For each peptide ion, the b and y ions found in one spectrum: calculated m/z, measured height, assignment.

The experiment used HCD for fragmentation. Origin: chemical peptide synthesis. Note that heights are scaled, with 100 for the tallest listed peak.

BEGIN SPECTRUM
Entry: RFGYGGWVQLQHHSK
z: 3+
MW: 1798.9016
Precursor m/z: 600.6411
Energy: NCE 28
|| mass || I % || assignment ||
|| 147.113 || 17 || y1 ||
|| 234.145 || 23 || y2 ||
|| 371.204 || 22 || y3 ||
|| 375.206 || 9 || y6++ ||
|| 412.696 || 18 || b7++ ||
|| 439.236 || 15 || y7++ ||
|| 462.230 || 14 || b8++ ||
|| 488.770 || 12 || y8++ ||
|| 508.263 || 22 || y4 ||
|| 524.262 || 2 || b4 ||
|| 526.259 || 8 || b9++ ||
|| 581.283 || 9 || b5 ||
|| 582.801 || 10 || b10++ ||
|| 636.321 || 29 || y5 ||
|| 638.305 || 56 || b6 ||
|| 646.830 || 3 || b11++ ||
|| 715.360 || 18 || b12++ ||
|| 749.405 || 51 || y6 ||
|| 783.889 || 16 || b13++ ||
|| 824.384 || 100 || b7 ||
|| 827.405 || 4 || b14++ ||
|| 877.464 || 49 || y7 ||
|| 923.452 || 46 || b8 ||
|| 976.532 || 13 || y8 ||
|| 1051.511 || 27 || b9 ||
|| 1164.595 || 5 || b10 ||
|| 1292.653 || 9 || b11 ||
|| 1429.712 || 3 || b12 ||
END SPECTRUM

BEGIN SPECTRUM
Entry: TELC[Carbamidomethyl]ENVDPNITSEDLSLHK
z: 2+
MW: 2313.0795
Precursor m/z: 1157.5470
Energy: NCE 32
|| mass || I % || assignment ||
|| 231.098 || 35 || b2 ||
|| 284.172 || 19 || y2 ||
|| 344.182 || 23 || b3 ||
|| 397.256 || 3 || y3 ||
|| 484.288 || 17 || y4 ||
|| 504.212 || 13 || b4 ||
|| 597.372 || 20 || y5 ||
|| 633.255 || 13 || b5 ||
|| 712.399 || 12 || y6 ||
|| 747.298 || 15 || b6 ||
|| 841.423 || 8 || y15++ ||
|| 841.441 || 8 || y7 ||
|| 846.366 || 29 || b7 ||
|| 928.473 || 19 || y8 ||
|| 961.393 || 17 || b8 ||
|| 1029.521 || 37 || y9 ||
|| 1058.446 || 2 || b9 ||
|| 1142.605 || 8 || y10 ||
|| 1285.573 || 3 || b11 ||
|| 1353.701 || 100 || y12 ||
|| 1468.728 || 29 || y13 ||
|| 1567.796 || 4 || y14 ||
END SPECTRUM

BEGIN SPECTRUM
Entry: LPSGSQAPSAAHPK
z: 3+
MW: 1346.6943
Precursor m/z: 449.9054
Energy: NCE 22
|| mass || I % || assignment ||
|| 147.113 || 3 || y1 ||
|| 211.144 || 5 || b2 ||
|| 244.166 || 21 || y2 ||
|| 354.195 || 100 || y7++ ||
|| 355.198 || 4 || b4 ||
|| 389.714 || 6 || y8++ ||
|| 452.262 || 4 || y4 ||
|| 523.299 || 10 || y5 ||
|| 525.770 || 2 || y11++ ||
|| 552.775 || 2 || b12++ ||
|| 569.286 || 13 || y12++ ||
|| 570.288 || 38 || b6 ||
|| 610.331 || 27 || y6 ||
|| 617.812 || 20 || y13++ ||
|| 641.325 || 33 || b7 ||
|| 707.383 || 61 || y7 ||
|| 778.421 || 2 || y8 ||
END SPECTRUM

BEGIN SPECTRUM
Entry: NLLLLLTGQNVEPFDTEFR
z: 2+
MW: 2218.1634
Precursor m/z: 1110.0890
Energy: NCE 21
|| mass || I % || assignment ||
|| 175.119 || 9 || y1 ||
|| 228.134 || 7 || b2 ||
|| 322.187 || 14 || y2 ||
|| 341.218 || 19 || b3 ||
|| 451.230 || 8 || y3 ||
|| 454.302 || 20 || b4 ||
|| 552.278 || 12 || y4 ||
|| 567.386 || 24 || b5 ||
|| 667.305 || 9 || y5 ||
|| 680.471 || 27 || b6 ||
|| 781.518 || 26 || b7 ||
|| 911.426 || 100 || y7 ||
|| 966.598 || 12 || b9 ||
|| 996.525 || 9 || y17++ ||
|| 1040.468 || 44 || y8 ||
|| 1080.641 || 11 || b10 ||
|| 1139.537 || 12 || y9 ||
|| 1179.710 || 37 || b11 ||
|| 1253.580 || 27 || y10 ||
|| 1308.752 || 50 || b12 ||
|| 1381.638 || 12 || y11 ||
|| 1438.660 || 40 || y12 ||
|| 1539.707 || 34 || y13 ||
|| 1652.792 || 11 || y14 ||
|| 1765.875 || 11 || y15 ||
|| 1878.960 || 8 || y16 ||
END SPECTRUM

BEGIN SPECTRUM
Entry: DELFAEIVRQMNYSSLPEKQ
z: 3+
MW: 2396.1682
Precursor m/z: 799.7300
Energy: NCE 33
|| mass || I % || assignment ||
|| 147.076 || 7 || y1 ||
|| 245.077 || 100 || b2 ||
|| 251.137 || 1 || y4++ ||
|| 275.171 || 24 || y2 ||
|| 358.161 || 40 || b3 ||
|| 404.214 || 2 || y3 ||
|| 501.267 || 61 || y4 ||
|| 505.229 || 6 || b4 ||
|| 537.285 || 1 || b9++ ||
|| 576.266 || 4 || b5 ||
|| 601.314 || 1 || b10++ ||
|| 614.351 || 5 || y5 ||
|| 701.383 || 5 || y6 ||
|| 705.309 || 4 || b6 ||
|| 723.856 || 1 || b12++ ||
|| 740.864 || 4 || y12++ ||
|| 788.415 || 8 || y7 ||
|| 790.398 || 7 || y13++ ||
|| 805.388 || 1 || b13++ ||
|| 818.393 || 1 || b7 ||
|| 846.941 || 6 || y14++ ||
|| 911.462 || 9 || y15++ ||
|| 917.461 || 1 || b8 ||
|| 946.980 || 22 || y16++ ||
|| 951.478 || 3 || y8 ||
|| 1020.515 || 17 || y17++ ||
|| 1065.521 || 3 || y9 ||
|| 1073.563 || 2 || b9 ||
|| 1077.057 || 5 || y18++ ||
|| 1196.562 || 1 || y10 ||
|| 1201.621 || 1 || b10 ||
|| 1324.620 || 1 || y11 ||
|| 1332.662 || 1 || b11 ||
|| 1446.705 || 1 || b12 ||
END SPECTRUM

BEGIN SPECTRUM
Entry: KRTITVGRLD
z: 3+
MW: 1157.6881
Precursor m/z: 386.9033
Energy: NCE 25
|| mass || I % || assignment ||
|| 134.045 || 1 || y1 ||
|| 193.629 || 1 || b3++ ||
|| 230.629 || 1 || y4++ ||
|| 247.129 || 1 || y2 ||
|| 250.171 || 3 || b4++ ||
|| 280.164 || 6 || y5++ ||
|| 285.203 || 1 || b2 ||
|| 300.695 || 4 || b5++ ||
|| 330.687 || 3 || y6++ ||
|| 350.229 || 3 || b6++ ||
|| 386.251 || 1 || b3 ||
|| 387.229 || 100 || y7++ ||
|| 403.230 || 1 || y3 ||
|| 456.791 || 1 || b8++ ||
|| 460.251 || 37 || y4 ||
|| 499.335 || 3 || b4 ||
|| 513.333 || 1 || b9++ ||
|| 515.804 || 3 || y9++ ||
|| 559.320 || 19 || y5 ||
|| 600.383 || 2 || b5 ||
|| 660.367 || 7 || y6 ||
|| 773.452 || 1 || y7 ||
END SPECTRUM

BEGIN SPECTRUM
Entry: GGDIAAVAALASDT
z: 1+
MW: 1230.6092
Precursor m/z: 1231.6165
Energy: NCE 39
|| mass || I % || assignment ||
|| 115.050 || 5 || b2 ||
|| 120.066 || 4 || y1 ||
|| 230.077 || 61 || b3 ||
|| 235.092 || 7 || y2 ||
|| 322.124 || 2 || y3 ||
|| 343.161 || 39 || b4 ||
|| 414.198 || 78 || b5 ||
|| 485.235 || 100 || b6 ||
|| 584.304 || 27 || b7 ||
|| 655.341 || 25 || b8 ||
|| 726.378 || 9 || b9 ||
END SPECTRUM

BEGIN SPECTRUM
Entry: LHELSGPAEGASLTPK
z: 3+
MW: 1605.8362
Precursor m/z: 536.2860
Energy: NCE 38
|| mass || I % || assignment ||
|| 147.113 || 24 || y1 ||
|| 244.166 || 100 || y2 ||
|| 251.150 || 37 || b2 ||
|| 273.168 || 2 || y5++ ||
|| 319.169 || 2 || b6++ ||
|| 345.213 || 32 || y3 ||
|| 367.695 || 6 || b7++ ||
|| 380.193 || 41 || b3 ||
|| 403.214 || 2 || b8++ ||
|| 458.297 || 4 || y4 ||
|| 467.735 || 2 || b9++ ||
|| 485.764 || 2 || y10++ ||
|| 493.277 || 14 || b4 ||
|| 496.246 || 5 || b10++ ||
|| 514.275 || 3 || y11++ ||
|| 545.329 || 24 || y5 ||
|| 580.309 || 7 || b5 ||
|| 616.366 || 11 || y6 ||
|| 637.330 || 100 || b6 ||
|| 673.388 || 49 || y7 ||
|| 734.383 || 3 || b7 ||
|| 802.430 || 21 || y8 ||
|| 805.420 || 19 || b8 ||
|| 873.468 || 12 || y9 ||
|| 934.463 || 2 || b9 ||
|| 991.484 || 3 || b10 ||
|| 1027.542 || 6 || y11 ||
END SPECTRUM

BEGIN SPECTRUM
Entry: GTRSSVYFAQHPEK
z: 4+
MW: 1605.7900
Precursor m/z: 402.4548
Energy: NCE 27
|| mass || I % || assignment ||
|| 147.113 || 34 || y1 ||
|| 159.076 || 7 || b2 ||
|| 187.108 || 4 || y3++ ||
|| 245.124 || 4 || b5++ ||
|| 255.637 || 3 || y4++ ||
|| 276.155 || 6 || y2 ||
|| 286.149 || 8 || y7+++ ||
|| 315.178 || 8 || b3 ||
|| 319.666 || 3 || y5++ ||
|| 340.503 || 9 || y8+++ ||
|| 355.185 || 52 || y6++ ||
|| 373.208 || 60 || y3 ||
|| 376.190 || 9 || b7++ ||
|| 402.210 || 72 || b4 ||
|| 402.536 || 37 || y10+++ ||
|| 428.719 || 100 || y7++ ||
|| 485.243 || 3 || b9++ ||
|| 489.242 || 58 || b5 ||
|| 510.251 || 72 || y8++ ||
|| 510.267 || 72 || y4 ||
|| 588.310 || 93 || b6 ||
|| 638.326 || 23 || y5 ||
|| 709.363 || 88 || y6 ||
|| 751.373 || 15 || b7 ||
|| 856.431 || 25 || y7 ||
END SPECTRUM

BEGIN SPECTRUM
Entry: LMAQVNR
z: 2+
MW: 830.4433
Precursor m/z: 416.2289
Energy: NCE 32
|| mass || I % || assignment ||
|| 175.119 || 45 || y1 ||
|| 245.132 || 13 || b2 ||
|| 289.162 || 8 || y2 ||
|| 388.230 || 16 || y3 ||
|| 516.289 || 15 || y4 ||
|| 587.326 || 100 || y5 ||
|| 718.366 || 28 || y6 ||
END SPECTRUM

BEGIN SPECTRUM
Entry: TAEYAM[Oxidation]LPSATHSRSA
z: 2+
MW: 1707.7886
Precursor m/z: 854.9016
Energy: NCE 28
|| mass || I % || assignment ||
|| 173.092 || 7 || b2 ||
|| 302.135 || 15 || b3 ||
|| 333.188 || 2 || y3 ||
|| 420.220 || 7 || y4 ||
|| 457.228 || 2 || y9++ ||
|| 465.198 || 5 || b4 ||
|| 513.770 || 1 || y10++ ||
|| 536.235 || 8 || b5 ||
|| 557.279 || 8 || y5 ||
|| 587.288 || 4 || y11++ ||
|| 622.806 || 7 || y12++ ||
|| 658.327 || 8 || y6 ||
|| 683.271 || 11 || b6 ||
|| 704.338 || 15 || y13++ ||
|| 729.364 || 3 || y7 ||
|| 766.862 || 3 || b14++ ||
|| 768.859 || 10 || y14++ ||
|| 796.355 || 11 || b7 ||
|| 804.378 || 2 || y15++ ||
|| 810.378 || 3 || b15++ ||
|| 816.396 || 5 || y8 ||
|| 913.449 || 100 || y9 ||
|| 1026.533 || 19 || y10 ||
|| 1051.476 || 1 || b10 ||
|| 1152.524 || 1 || b11 ||
|| 1173.568 || 14 || y11 ||
|| 1244.605 || 11 || y12 ||
|| 1289.583 || 1 || b12 ||
|| 1407.669 || 3 || y13 ||
|| 1536.711 || 1 || y14 ||
END SPECTRUM

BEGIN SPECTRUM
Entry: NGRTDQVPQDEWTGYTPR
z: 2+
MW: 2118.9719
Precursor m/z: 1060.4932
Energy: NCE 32
|| mass || I % || assignment ||
|| 175.119 || 6 || y1 ||
|| 272.172 || 6 || y2 ||
|| 544.247 || 100 || b5 ||
|| 672.306 || 10 || b6 ||
|| 771.374 || 23 || b7 ||
|| 880.431 || 20 || y7 ||
|| 996.486 || 29 || b9 ||
|| 1009.474 || 82 || y8 ||
|| 1111.513 || 61 || b10 ||
|| 1240.555 || 6 || b11 ||
|| 1349.612 || 31 || y11 ||
|| 1576.739 || 10 || y13 ||
END SPECTRUM